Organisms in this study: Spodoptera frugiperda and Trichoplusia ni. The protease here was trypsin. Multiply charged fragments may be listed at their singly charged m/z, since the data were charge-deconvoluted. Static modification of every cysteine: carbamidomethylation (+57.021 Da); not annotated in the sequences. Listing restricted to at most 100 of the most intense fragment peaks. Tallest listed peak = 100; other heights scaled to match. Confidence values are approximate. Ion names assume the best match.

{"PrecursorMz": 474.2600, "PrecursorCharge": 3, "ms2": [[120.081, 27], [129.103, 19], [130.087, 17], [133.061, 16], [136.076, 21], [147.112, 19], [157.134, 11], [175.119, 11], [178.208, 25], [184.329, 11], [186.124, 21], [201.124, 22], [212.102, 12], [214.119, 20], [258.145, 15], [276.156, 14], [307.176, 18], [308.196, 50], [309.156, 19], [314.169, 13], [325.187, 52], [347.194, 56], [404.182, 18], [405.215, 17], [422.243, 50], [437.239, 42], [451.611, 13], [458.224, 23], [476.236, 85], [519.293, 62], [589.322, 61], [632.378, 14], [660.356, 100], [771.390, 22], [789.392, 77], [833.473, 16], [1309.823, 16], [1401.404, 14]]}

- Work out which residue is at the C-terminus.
  Lysine, symbol K.

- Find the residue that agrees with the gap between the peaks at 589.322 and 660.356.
  The distance between the peaks is 71.034, which fits the residue mass of alanine (A), 71.037.

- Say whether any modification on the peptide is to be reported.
  Modifications to report: none.

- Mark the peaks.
  y1-H2O (129.103), y1-NH3 (130.087), y1 (147.112), b2 (212.102), y2-H2O (258.145), y2 (276.156), b3-H2O (307.176), internal-PLP (308.196), internal-IEA (314.169), b3 (325.187), y3 (347.194), b4-NH3 (405.215), b4 (422.243), internal-PPIE (437.239), y4-H2O (458.224), y4 (476.236), b5 (519.293), y5 (589.322), b6 (632.378), y6 (660.356), y7-H2O (771.390), y7 (789.392)

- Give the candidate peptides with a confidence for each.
  NPLPPIEAIEAEK
How sure: 0.99
Other possibilities: none

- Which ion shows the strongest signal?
  The identity of the m/z 660.356 peak is y6: the last 6 residues (AIEAEK), charge 1+.